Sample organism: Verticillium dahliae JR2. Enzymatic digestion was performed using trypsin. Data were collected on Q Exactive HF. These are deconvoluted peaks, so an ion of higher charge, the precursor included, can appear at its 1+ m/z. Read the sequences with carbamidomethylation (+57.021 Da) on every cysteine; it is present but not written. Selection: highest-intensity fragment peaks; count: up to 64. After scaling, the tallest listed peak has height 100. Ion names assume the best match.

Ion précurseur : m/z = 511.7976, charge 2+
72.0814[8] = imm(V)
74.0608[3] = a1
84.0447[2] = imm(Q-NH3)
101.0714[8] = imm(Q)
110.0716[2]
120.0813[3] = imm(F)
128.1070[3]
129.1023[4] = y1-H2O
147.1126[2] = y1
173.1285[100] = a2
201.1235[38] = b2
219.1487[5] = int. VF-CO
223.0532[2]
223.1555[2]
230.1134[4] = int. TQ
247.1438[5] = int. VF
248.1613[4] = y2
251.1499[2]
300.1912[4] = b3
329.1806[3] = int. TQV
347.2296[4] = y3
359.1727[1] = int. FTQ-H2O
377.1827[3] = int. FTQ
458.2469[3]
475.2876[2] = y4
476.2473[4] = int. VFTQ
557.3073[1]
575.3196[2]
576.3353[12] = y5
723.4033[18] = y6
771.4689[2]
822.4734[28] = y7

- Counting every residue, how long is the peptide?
  Length: 9 residues.

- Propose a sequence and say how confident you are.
  TVVFTQVTK (confident, 99%)

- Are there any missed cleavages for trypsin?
  No, none.

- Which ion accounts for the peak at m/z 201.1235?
  At m/z 201.1235: b2, corresponding to the first 2 residues (TV), charge 1+.

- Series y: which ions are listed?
  y1, y2, y3, y4, y5, y6 and y7.